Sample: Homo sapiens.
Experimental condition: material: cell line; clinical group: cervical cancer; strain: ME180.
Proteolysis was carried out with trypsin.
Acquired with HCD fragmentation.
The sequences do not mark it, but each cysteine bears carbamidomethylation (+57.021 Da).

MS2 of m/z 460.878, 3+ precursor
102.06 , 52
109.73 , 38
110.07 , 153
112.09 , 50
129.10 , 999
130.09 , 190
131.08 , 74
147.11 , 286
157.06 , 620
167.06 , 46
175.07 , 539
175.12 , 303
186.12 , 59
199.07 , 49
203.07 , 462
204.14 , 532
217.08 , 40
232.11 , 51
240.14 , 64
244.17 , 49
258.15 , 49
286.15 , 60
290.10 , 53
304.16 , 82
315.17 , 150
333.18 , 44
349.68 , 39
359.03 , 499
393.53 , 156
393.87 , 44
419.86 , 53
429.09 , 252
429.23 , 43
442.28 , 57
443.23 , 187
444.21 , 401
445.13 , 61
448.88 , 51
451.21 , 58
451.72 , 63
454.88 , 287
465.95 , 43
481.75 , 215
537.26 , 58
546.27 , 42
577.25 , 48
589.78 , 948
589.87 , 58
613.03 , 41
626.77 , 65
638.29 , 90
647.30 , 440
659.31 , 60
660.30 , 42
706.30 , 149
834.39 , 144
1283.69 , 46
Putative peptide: SDSEKKEDEEGK
Assignment confidence: 0.99
Modified residues: none
Elemental formula: C54H89N15O27
Theoretical neutral mass: 1379.6052 Da
Intensity explained: 67%
Cleavages seen: 10 of 11
Protein match: Translocation protein SEC62 (SEC62, Q99442)
Position in protein: 313-324
Organism: Homo sapiens
Order not fixed by the main ion series: D8-E9
Assigned peaks:
102.06 , 52 imm E
109.73 , 38 ?
110.07 , 153 ?
112.09 , 50 ?
129.10 , 999 y1-H2O
130.09 , 190 y1-NH3
131.08 , 74 ?
147.11 , 286 y1
157.06 , 620 ?
167.06 , 46 ?
175.07 , 539 a2
175.12 , 303 ?
186.12 , 59 y2-H2O
199.07 , 49 SE-H2O internal
203.07 , 462 b2
204.14 , 532 y2
217.08 , 40 SE internal
232.11 , 51 ?
240.14 , 64 EK-H2O internal
244.17 , 49 ?
258.15 , 49 EK internal
286.15 , 60 ?
290.10 , 53 b3
304.16 , 82 ?
315.17 , 150 y3-H2O
333.18 , 44 y3
349.68 , 39 ?
359.03 , 499 ?
393.53 , 156 y10^3
393.87 , 44 ?
419.86 , 53 ?
429.09 , 252 ?
429.23 , 43 ?
442.28 , 57 ?
443.23 , 187 ?
444.21 , 401 y4-H2O
445.13 , 61 ?
448.88 , 51 ?
451.21 , 58 ?
451.72 , 63 ?
454.88 , 287 prec-H2O^3
465.95 , 43 ?
481.75 , 215 y8^2
537.26 , 58 y9-H2O^2
546.27 , 42 y9^2
577.25 , 48 y5
589.78 , 948 y10^2
589.87 , 58 ?
613.03 , 41 ?
626.77 , 65 ?
638.29 , 90 y11-H2O^2
647.30 , 440 y11^2
659.31 , 60 ?
660.30 , 42 ?
706.30 , 149 y6
834.39 , 144 y7
1283.69 , 46 ?